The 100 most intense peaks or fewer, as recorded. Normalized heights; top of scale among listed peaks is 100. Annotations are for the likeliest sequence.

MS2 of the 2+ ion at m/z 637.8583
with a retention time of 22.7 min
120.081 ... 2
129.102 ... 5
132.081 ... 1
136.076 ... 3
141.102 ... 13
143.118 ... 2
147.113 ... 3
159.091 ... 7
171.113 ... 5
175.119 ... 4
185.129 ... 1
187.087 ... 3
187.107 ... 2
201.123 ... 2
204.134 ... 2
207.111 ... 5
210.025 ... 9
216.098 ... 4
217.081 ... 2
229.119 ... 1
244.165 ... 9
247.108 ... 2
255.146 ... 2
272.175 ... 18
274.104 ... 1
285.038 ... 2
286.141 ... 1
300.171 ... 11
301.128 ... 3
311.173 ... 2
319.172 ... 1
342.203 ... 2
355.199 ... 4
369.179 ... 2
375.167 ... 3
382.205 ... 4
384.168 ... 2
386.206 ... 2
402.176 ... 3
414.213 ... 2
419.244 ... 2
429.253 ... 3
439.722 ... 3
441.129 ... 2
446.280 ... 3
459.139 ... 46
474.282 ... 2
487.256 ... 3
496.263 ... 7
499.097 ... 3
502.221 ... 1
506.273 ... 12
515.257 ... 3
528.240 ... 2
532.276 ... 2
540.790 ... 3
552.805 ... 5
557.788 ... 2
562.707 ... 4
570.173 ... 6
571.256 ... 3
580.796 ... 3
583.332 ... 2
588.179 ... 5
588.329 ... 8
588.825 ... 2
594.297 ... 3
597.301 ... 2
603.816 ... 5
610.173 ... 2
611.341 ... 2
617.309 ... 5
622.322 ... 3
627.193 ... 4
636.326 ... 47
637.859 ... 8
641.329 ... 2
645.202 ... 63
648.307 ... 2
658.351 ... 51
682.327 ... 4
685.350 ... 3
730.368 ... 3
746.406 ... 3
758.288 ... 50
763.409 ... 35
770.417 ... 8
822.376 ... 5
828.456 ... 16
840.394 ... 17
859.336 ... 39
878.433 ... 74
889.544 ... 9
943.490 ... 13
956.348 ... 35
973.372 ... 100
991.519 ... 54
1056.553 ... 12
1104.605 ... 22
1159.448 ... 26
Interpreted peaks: 175.119 (y1 +R), 272.175 (y2 +P), 419.244 (y3 +F), 506.273 (y4 +S), 763.409 (y6 +KE), 382.205 (y6^2+), 878.433 (y7 +D), 439.722 (y7^2+), 991.519 (y8 +L), 496.263 (y8^2+), 1104.605 (y9 +L), 552.805 (y9^2+), 588.329 (y10^2+ +A), 171.113 (b2 +VA), 255.146 (y2-NH3), 617.309 (y5-H2O), 487.256 (y8-H2O^2+), 143.118 (a2), 637.859 (precursor^2+), 342.203 (internal-LLD), 120.081 (imm(F))
Putative peptide: VALLDKESFPR
Chance of being right: 99%
Mods: none | Molecular formula: C58H95N15O17 | Error: -0.8 ppm | Matched intensity: 27% | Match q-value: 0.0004 | Neutral mass: 1273.702 Da

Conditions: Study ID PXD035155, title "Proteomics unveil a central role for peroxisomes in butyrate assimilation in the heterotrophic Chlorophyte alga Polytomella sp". The material is from Polytomella sp. SAG 198.80. Conditions of this sample: strain: SAG 198.80; material: cells; medium: HBP medium with butyrate (1 gC/L); time: exponential growth phase. The protease used was trypsin. These spectra were measured on Q Exactive HF.